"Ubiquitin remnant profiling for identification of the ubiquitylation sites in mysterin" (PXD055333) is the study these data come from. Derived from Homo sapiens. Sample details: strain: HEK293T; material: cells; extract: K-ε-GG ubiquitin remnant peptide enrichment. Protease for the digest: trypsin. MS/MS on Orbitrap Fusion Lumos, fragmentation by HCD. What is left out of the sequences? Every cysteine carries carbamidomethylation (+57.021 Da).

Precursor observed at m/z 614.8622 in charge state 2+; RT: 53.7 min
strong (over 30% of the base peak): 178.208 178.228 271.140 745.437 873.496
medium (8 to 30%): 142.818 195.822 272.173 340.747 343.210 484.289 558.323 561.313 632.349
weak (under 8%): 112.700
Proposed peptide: IK(gg)QLAAFAPR (confident)
Mods: a diglycine remnant of ubiquitin on K2
Molecular formula: C56H93N17O14
Monoisotopic mass: 1227.7088 Da
Mass error: +0.9 ppm
Intensity explained: 58%
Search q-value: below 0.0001
From protein: Transmembrane protein 201 (TMEM201, Q5SNT2)
Location: 132-141
Species: Homo sapiens
Order taken from the database: A6-F7, P9-R10
Matched peaks:
y2: 272.173
y3: 343.210
b3: 484.289
y9^2: 558.323
y5: 561.313
y6: 632.349
y7: 745.437
y8: 873.496